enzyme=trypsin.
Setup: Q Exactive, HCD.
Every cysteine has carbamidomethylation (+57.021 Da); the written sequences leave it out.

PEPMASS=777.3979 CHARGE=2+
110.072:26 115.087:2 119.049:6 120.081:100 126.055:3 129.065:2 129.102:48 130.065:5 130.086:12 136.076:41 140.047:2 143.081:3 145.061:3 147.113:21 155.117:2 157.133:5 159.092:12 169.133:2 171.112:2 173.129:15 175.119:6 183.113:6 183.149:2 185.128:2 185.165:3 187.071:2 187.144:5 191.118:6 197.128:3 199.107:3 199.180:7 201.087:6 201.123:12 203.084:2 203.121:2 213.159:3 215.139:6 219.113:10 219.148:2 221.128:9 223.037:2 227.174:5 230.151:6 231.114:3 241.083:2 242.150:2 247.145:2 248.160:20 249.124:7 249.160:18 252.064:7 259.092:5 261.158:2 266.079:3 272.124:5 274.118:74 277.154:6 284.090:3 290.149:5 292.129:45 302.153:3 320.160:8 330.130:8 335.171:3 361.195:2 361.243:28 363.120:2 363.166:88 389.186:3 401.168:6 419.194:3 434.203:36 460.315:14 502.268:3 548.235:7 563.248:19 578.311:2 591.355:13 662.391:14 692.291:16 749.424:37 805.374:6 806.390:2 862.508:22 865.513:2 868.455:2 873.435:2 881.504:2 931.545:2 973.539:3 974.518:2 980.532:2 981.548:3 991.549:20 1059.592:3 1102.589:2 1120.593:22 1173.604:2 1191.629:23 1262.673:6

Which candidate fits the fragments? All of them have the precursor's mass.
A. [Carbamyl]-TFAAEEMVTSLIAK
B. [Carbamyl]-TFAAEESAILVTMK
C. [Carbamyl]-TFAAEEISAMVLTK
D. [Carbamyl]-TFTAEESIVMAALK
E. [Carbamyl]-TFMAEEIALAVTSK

Best fit: C
Matched fragment ions of the b and y series: 12 for A, 13 for B, 19 for C, 4 for D and 5 for E.

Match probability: 0.90
Ions assigned: 120.081 imm. F; 363.166 b3; 274.118 b2-H2O; 129.102 y1-H2O; 292.129 b2; 749.424 y7; 434.203 b4; 361.243 y3; 1191.629 y11; 1120.593 y10; 862.508 y8; 147.113 y1; 248.160 y2; 991.549 y9; 563.248 b5; 692.291 b6; 173.129 int. IS-CO; 662.391 y6; 460.315 y4; 591.355 y5; 130.086 y1-NH3; 201.123 int. IS; 219.113 int. FA; 330.130 int. AEE; 805.374 b7; 401.168 int. AAEE; 1262.673 y12; 215.139 int. LT; 230.151 y2-H2O; 191.118 int. FA-CO; 183.113 int. IS-H2O; 201.087 int. AE; 187.144 int. LT-CO; 272.124 int. AAE; 259.092 int. EE; 290.149 int. FAA; 419.194 int. FAAE; 335.171 a3; 143.081 int. AA; 389.186 int. SAMV; 213.159 int. VL; 302.153 int. AMV; 185.165 int. VL-CO; 231.114 int. MV; 145.061 b1; 197.128 int. LT-H2O; 973.539 y9-H2O; 1102.589 y10-H2O; 115.087 int. AA-CO; 203.121 int. MV-CO; 203.084 int. AM; 974.518 y9-NH3; 241.083 int. EE-H2O